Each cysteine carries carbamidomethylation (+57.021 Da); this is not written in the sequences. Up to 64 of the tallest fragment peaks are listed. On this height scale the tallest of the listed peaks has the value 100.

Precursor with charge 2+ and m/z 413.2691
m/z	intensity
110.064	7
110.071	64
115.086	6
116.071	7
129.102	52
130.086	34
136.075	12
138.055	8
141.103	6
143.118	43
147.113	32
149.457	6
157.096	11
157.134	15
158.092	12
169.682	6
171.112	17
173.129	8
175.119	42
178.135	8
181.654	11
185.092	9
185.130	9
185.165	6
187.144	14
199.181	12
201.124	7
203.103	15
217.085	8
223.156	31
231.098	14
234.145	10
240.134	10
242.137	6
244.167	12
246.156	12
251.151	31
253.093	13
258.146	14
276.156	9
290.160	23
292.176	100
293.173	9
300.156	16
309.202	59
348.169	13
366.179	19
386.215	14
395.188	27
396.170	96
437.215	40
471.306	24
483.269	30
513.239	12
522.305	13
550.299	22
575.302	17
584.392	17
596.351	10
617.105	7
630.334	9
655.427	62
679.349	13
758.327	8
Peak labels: 147.113 is y(1) +K, 244.167 is y(2) +P, 471.306 is y(4) +AR, 584.392 is y(5) +I, 655.427 is y(6) +A, 171.112 is b(2) +AV, 129.102 is y(1)-H2O, 130.086 is y(1)-NH3, 143.118 is a(2)
Proposed sequence: AVAIARPK
Confidence: 75%
Also possible: AVALARPK 20%
Leucine and isoleucine cannot be told apart here.
Probable second peptide in the scan: HLDALEK, 2+, precursor 413.23. Ions: 251.151 is b(2), 276.156 is y(2), 366.179 is b(3), 437.215 is b(4), 550.299 is b(5), 575.302 is y(5)

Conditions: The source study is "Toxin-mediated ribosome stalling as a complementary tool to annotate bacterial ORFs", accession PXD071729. Origin (species): Mycobacterium tuberculosis H37Rv. The sample was digested using trypsin. Instrument used: Orbitrap Eclipse.